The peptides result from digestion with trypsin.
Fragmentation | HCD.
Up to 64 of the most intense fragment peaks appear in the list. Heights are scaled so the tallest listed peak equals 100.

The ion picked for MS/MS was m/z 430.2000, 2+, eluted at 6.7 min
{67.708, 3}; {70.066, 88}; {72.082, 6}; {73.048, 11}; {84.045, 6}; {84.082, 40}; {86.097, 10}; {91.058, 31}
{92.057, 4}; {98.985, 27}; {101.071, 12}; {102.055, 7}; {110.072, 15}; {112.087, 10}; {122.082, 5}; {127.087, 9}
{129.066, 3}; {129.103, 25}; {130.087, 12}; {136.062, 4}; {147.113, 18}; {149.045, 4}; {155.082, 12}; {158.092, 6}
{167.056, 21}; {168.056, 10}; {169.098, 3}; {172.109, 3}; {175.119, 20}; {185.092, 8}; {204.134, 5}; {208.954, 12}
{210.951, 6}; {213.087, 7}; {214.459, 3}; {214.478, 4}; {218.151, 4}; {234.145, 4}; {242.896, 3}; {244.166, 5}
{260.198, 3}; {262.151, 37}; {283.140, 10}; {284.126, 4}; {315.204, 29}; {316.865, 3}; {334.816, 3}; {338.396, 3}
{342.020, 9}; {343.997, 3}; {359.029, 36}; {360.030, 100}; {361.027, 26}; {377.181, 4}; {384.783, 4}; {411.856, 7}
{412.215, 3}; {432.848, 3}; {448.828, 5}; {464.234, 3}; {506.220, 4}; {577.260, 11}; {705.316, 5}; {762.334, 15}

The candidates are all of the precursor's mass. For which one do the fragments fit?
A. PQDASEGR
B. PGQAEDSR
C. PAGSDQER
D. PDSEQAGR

Option B. How many b and y ions match? 2 for A, 9 for B, 3 for C and 3 for D.

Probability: 99%
Fragment assignments:
y1	175.119
y2	262.151
y3	377.181
y4	506.220
y5	577.260
y6	705.316
y7	762.334
b2	155.082
b3	283.140
y1-NH3	158.092
a2	127.087
Imm-P	70.066
Imm-E-H2O	84.045
Imm-Q	101.071
Imm-E	102.055
Imm-R-NH3	112.087